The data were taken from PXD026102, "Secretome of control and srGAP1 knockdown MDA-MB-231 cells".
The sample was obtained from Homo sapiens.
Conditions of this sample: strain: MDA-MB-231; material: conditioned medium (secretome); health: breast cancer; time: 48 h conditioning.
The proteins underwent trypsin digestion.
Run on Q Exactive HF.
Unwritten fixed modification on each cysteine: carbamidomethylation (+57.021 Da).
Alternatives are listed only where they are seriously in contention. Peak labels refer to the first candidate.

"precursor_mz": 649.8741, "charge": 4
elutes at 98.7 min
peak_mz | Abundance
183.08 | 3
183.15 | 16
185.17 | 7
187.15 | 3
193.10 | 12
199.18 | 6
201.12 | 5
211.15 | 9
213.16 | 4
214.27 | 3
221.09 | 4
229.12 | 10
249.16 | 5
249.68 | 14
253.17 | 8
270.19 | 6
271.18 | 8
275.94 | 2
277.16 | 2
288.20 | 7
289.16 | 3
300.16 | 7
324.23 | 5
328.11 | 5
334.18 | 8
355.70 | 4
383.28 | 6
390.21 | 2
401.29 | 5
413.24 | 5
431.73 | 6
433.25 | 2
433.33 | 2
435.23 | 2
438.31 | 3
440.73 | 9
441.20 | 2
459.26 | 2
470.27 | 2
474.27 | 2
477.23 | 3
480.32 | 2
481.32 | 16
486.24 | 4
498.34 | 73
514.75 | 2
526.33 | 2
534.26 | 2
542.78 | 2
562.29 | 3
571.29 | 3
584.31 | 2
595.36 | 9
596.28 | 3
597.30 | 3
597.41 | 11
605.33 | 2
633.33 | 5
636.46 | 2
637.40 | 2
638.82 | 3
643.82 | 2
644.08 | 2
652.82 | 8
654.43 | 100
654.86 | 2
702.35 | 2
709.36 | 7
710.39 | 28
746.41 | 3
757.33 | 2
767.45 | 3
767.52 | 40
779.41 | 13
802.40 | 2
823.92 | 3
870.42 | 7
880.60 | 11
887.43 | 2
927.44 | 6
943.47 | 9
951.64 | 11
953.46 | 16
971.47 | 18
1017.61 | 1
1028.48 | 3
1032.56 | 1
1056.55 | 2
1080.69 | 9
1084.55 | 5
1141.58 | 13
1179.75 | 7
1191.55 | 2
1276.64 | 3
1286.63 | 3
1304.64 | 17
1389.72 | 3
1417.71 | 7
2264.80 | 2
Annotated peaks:
m/z 288.20: y2 +IR
m/z 401.29: y3 +L
m/z 498.34: y4 +P
m/z 249.68: y4++
m/z 597.41: y5 +V
m/z 654.43: y6 +G
m/z 767.52: y7 +L
m/z 880.60: y8 +L
m/z 951.64: y9 +A
m/z 1080.69: y10 +E
m/z 1179.75: y11 +V
m/z 270.19: b2 +IR
m/z 383.28: b3 +L
m/z 595.36: b5 +PD
m/z 710.39: b6 +D
m/z 355.70: b6++
m/z 870.42: b7 +C
m/z 971.47: b8 +T
m/z 486.24: b8++
m/z 1084.55: b9 +I
m/z 542.78: b9++
m/z 1141.58: b10 +G
m/z 571.29: b10++
m/z 1304.64: b11 +Y
m/z 652.82: b11++
m/z 1417.71: b12 +I
m/z 709.36: b12++
m/z 271.18: y2-NH3
m/z 481.32: y4-NH3
m/z 637.40: y6-NH3
m/z 253.17: b2-NH3
m/z 953.46: b8-H2O
m/z 477.23: b8-H2O++
m/z 562.29: b10-H2O++
m/z 1286.63: b11-H2O
m/z 643.82: b11-H2O++
m/z 943.47: a8
m/z 1056.55: a9
m/z 1276.64: a11
m/z 1389.72: a12
m/z 183.15: int LP-CO
m/z 185.17: int IV-CO
m/z 193.10: int GY-CO
m/z 201.12: int VE-CO
m/z 211.15: int LP
m/z 213.16: int IV
m/z 221.09: int GY
m/z 229.12: int VE
m/z 249.16: int YI-CO
m/z 277.16: int YI
m/z 300.16: int VEA
m/z 324.23: int PLI
m/z 328.11: int PDD
m/z 334.18: int IGY
m/z 413.24: int IVEA
m/z 433.25: int GYIV
m/z 435.23: int TIGY
m/z 441.20: int LPDD
Likeliest peptide: IRLPDDCTIGYIVEALLGVPLIR [0.99]
Modifications: only the fixed ones
Formula: C118H198N30O33S
Precursor error: +8.3 ppm
Share of listed intensity explained: 84%
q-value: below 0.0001
Taxon: Homo sapiens